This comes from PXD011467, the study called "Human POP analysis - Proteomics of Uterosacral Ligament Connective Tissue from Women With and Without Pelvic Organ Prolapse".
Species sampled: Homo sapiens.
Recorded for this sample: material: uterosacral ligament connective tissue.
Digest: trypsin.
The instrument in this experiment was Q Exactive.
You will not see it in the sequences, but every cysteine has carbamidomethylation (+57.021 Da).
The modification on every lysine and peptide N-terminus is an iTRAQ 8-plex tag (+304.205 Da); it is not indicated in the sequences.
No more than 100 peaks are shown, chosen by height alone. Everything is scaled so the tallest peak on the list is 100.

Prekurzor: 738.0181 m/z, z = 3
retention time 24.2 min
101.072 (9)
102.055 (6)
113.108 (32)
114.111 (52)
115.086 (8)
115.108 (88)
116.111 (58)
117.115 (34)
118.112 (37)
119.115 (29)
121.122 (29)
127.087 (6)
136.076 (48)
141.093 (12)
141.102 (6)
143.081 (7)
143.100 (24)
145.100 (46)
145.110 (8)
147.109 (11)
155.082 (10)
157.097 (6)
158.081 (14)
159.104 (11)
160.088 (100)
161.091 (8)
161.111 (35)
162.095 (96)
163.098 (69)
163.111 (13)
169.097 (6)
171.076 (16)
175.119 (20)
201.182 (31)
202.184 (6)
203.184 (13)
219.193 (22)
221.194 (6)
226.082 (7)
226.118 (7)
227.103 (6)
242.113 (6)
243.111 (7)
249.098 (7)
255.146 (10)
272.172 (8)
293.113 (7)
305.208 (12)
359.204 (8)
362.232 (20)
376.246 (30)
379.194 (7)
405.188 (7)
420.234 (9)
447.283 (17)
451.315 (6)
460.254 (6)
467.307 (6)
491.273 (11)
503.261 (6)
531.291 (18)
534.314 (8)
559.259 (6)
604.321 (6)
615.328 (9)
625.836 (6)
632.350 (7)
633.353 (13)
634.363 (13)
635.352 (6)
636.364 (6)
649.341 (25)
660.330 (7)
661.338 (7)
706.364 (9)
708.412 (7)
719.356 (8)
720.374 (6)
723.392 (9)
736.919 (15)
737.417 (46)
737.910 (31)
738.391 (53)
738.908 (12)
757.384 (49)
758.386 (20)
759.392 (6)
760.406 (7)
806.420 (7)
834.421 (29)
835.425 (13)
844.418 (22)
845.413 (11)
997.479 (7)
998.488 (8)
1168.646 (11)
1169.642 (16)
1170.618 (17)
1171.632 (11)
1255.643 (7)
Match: AASDGQYENQSPEATSPR [0.99]
Elemental formula: C84[13C]7H142N27[15N]O36
Calculated mass: 2211.0347 Da
Error: -1.0 ppm
Explained intensity: 42%
Bonds covered: 15 of 17
Protein: Tensin-1 (TNS1, Q9HBL0)
Location: 1022-1039
Species: Homo sapiens
Observed mass: 2211.032 Da
Residues whose order the peaks leave open: E8-Q10
Identified fragments: 101.072 [Imm-Q], 102.055 [Imm-E], 113.108 [reporter ion], 114.111 [reporter ion], 115.108 [reporter ion], 116.111 [reporter ion], 117.115 [reporter ion], 118.112 [reporter ion], 119.115 [reporter ion], 121.122 [reporter ion], 136.076 [Imm-Y], 175.119 [y1+], 255.146 [y2-NH3+], 272.172 [y2+], 359.204 [y3+], 376.246 [b1+], 379.194 [y7++], 447.283 [b2+], 460.254 [y4+], 531.291 [y5+], 534.314 [b3+], 649.341 [b4+], 660.330 [y6+], 706.364 [b5+], 757.384 [y7+], 758.386 [y7+ iso1], 759.392 [y7+ iso2], 834.421 [b6+], 835.425 [b6+ iso1], 844.418 [y8+], 845.413 [y8+ iso1], 997.479 [b7+], 998.488 [b7+ iso1]